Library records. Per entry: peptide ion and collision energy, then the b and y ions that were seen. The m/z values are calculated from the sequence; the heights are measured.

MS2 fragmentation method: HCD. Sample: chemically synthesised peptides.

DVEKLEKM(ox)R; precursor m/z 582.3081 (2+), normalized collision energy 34
175.12, Intensität 100 y1
215.10, Intensität 26 b2
290.15, Intensität 2 y4(2+)
322.15, Intensität 4 y2
344.15, Intensität 8 b3
410.74, Intensität 20 y6(2+)
450.25, Intensität 11 y3
472.24, Intensität 4 b4
475.26, Intensität 27 y7(2+)
524.79, Intensität 22 y8(2+)
579.29, Intensität 18 y4
585.32, Intensität 9 b5
692.38, Intensität 33 y5
714.37, Intensität 5 b6
820.47, Intensität 9 y6
949.51, Intensität 8 y7

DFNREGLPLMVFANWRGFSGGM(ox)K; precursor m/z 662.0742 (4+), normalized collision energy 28
147.11, Intensität 2 y1
263.10, Intensität 2 b2
294.15, Intensität 1 y2
360.16, Intensität 4 b6(2+)
408.19, Intensität 3 y4
416.70, Intensität 9 b7(2+)
428.21, Intensität 1 y8(2+)
458.55, Intensität 4 y12(3+)
465.23, Intensität 45 b8(2+)
491.57, Intensität 4 y13(3+)
495.22, Intensität 1 y5
521.25, Intensität 3 y9(2+)
521.77, Intensität 20 b9(2+)
533.25, Intensität 2 b4
535.26, Intensität 3 y14(3+)
578.27, Intensität 9 y10(2+)
587.29, Intensität 14 b10(2+)
605.30, Intensität 99 y16(3+)
613.79, Intensität 26 y11(2+)
636.82, Intensität 8 b11(2+)
687.32, Intensität 89 y12(2+)
699.31, Intensität 2 y7
719.31, Intensität 19 b6
736.86, Intensität 78 y13(2+)
795.06, Intensität 5 y21(3+)
802.38, Intensität 95 y14(2+)
832.39, Intensität 100 b7
858.92, Intensität 23 y15(2+)
907.45, Intensität 33 y16(2+)
1042.53, Intensität 20 b9
1173.57, Intensität 8 b10

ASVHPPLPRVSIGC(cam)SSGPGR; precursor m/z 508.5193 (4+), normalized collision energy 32
159.08, Intensität 3 b2
165.10, Intensität 23 y3(2+)
175.12, Intensität 20 y1
193.61, Intensität 9 y4(2+)
232.14, Intensität 13 y2
237.13, Intensität 10 y5(2+)
258.14, Intensität 2 b3
329.19, Intensität 56 y3
381.22, Intensität 4 b11(3+)
386.21, Intensität 100 y4
395.20, Intensität 58 b4
437.92, Intensität 3 b13(3+)
473.25, Intensität 76 y5
478.28, Intensität 2 b9(2+)
492.26, Intensität 4 b5
527.81, Intensität 9 b10(2+)
546.29, Intensität 7 y16(3+)
560.28, Intensität 58 y6
571.33, Intensität 39 b11(2+)
589.31, Intensität 10 b6
627.87, Intensität 23 b12(2+)
656.38, Intensität 78 b13(2+)
736.40, Intensität 29 b14(2+)
770.41, Intensität 4 y15(2+)
779.91, Intensität 8 b15(2+)
818.93, Intensität 7 y16(2+)

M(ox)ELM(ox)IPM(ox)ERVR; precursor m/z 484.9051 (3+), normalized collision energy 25
175.12, Intensität 8 y1
277.09, Intensität 9 b2
390.17, Intensität 17 b3
402.21, Intensität 44 y6(2+)
458.76, Intensität 36 y7(2+)
532.27, Intensität 60 y8(2+)
588.82, Intensität 100 y9(2+)
653.34, Intensität 23 y10(2+)

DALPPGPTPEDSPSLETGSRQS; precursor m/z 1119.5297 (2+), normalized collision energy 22
187.07, Intensität 1 b2
300.16, Intensität 2 b3
390.21, Intensität 1 y3
397.21, Intensität 2 b4
477.24, Intensität 1 y4
494.26, Intensität 1 b5
534.26, Intensität 1 y5
551.28, Intensität 1 b6
635.31, Intensität 2 y6
749.38, Intensität 1 b8
764.35, Intensität 1 y7
844.39, Intensität 1 y16(2+)
872.90, Intensität 1 y17(2+)
877.44, Intensität 1 y8
921.43, Intensität 1 y18(2+)
969.96, Intensität 100 y19(2+)
1002.98, Intensität 1 b20(2+)
1026.50, Intensität 4 y20(2+)
1061.52, Intensität 1 y10
1062.02, Intensität 1 y21(2+)
1067.01, Intensität 1 b21(2+)
1090.51, Intensität 1 b11
1148.55, Intensität 1 y11
1177.54, Intensität 1 b12
1263.58, Intensität 1 y12
1489.68, Intensität 1 y14

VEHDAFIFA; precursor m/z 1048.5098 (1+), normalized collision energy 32
366.18, Intensität 24 b3
481.20, Intensität 46 b4
552.24, Intensität 88 b5
699.31, Intensität 100 b6
812.39, Intensität 36 b7
820.40, Intensität 7 y7
959.46, Intensität 8 b8

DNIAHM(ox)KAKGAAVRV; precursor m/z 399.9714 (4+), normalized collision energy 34
118.09, Intensität 4 y1
187.13, Intensität 1 y3(2+)
222.65, Intensität 3 y4(2+)
230.08, Intensität 58 b2
258.17, Intensität 3 y5(2+)
274.19, Intensität 24 y2
276.13, Intensität 6 b7(3+)
286.68, Intensität 1 y6(2+)
300.53, Intensität 1 y9(3+)
343.16, Intensität 2 b3
349.54, Intensität 4 y10(3+)
350.73, Intensität 15 y7(2+)
373.26, Intensität 38 y3
395.23, Intensität 71 y11(3+)
418.91, Intensität 100 y12(3+)
444.29, Intensität 44 y4
450.29, Intensität 14 y9(2+)
456.60, Intensität 24 y13(3+)
494.62, Intensität 3 y14(3+)
515.33, Intensität 17 y5
523.81, Intensität 27 y10(2+)
572.35, Intensität 76 y6
592.34, Intensität 19 y11(2+)
627.86, Intensität 15 y12(2+)
700.45, Intensität 16 y7
771.48, Intensität 7 y8
899.58, Intensität 4 y9
1046.61, Intensität 1 y10

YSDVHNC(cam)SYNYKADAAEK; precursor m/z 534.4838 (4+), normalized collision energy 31
147.11, Intensität 32 y1
251.10, Intensität 9 b2
276.16, Intensität 7 y2
347.19, Intensität 3 y3
366.13, Intensität 2 b3
366.70, Intensität 7 y7(2+)
418.23, Intensität 17 y4
448.23, Intensität 8 y8(2+)
482.18, Intensität 2 b8(2+)
505.25, Intensität 7 y9(2+)
533.26, Intensität 8 y5
557.58, Intensität 28 y14(3+)
586.78, Intensität 7 y10(2+)
590.60, Intensität 28 y15(3+)
604.29, Intensität 38 y6
628.94, Intensität 34 y16(3+)
630.30, Intensität 9 y11(2+)
657.95, Intensität 100 y17(3+)
710.31, Intensität 11 y12(2+)
732.39, Intensität 15 y7
767.34, Intensität 29 y13(2+)
835.86, Intensität 17 y14(2+)
895.45, Intensität 7 y8
1009.49, Intensität 6 y9
1240.47, Intensität 5 b10

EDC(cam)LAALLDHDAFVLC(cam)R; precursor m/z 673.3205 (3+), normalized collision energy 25
175.12, Intensität 8 y1
245.08, Intensität 6 b2
347.69, Intensität 3 y5(2+)
405.11, Intensität 7 b3
448.23, Intensität 7 y3
509.25, Intensität 4 y8(2+)
547.30, Intensität 9 y4
566.76, Intensität 9 y9(2+)
623.31, Intensität 27 y10(2+)
679.85, Intensität 36 y11(2+)
694.37, Intensität 11 y5
715.37, Intensität 72 y12(2+)
750.89, Intensität 100 y13(2+)
807.43, Intensität 33 y14(2+)
880.43, Intensität 5 y7
887.44, Intensität 19 y15(2+)

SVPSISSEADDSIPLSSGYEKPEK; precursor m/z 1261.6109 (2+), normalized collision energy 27
373.21, Intensität 21 y3
484.28, Intensität 2 b5
501.30, Intensität 8 y4
850.43, Intensität 7 y7
937.46, Intensität 7 y8
973.45, Intensität 3 b10
976.46, Intensität 3 y18(2+)
1019.98, Intensität 7 y19(2+)
1024.49, Intensität 7 y9
1076.52, Intensität 3 y20(2+)
1088.47, Intensität 4 b11
1168.56, Intensität 100 y22(2+)
1175.51, Intensität 4 b12
1234.63, Intensität 78 y11
1288.59, Intensität 7 b13
1347.72, Intensität 3 y12
1434.75, Intensität 10 y13
1549.77, Intensität 6 y14
1585.76, Intensität 2 b16
1664.80, Intensität 3 y15
1735.84, Intensität 6 y16
1951.91, Intensität 2 y18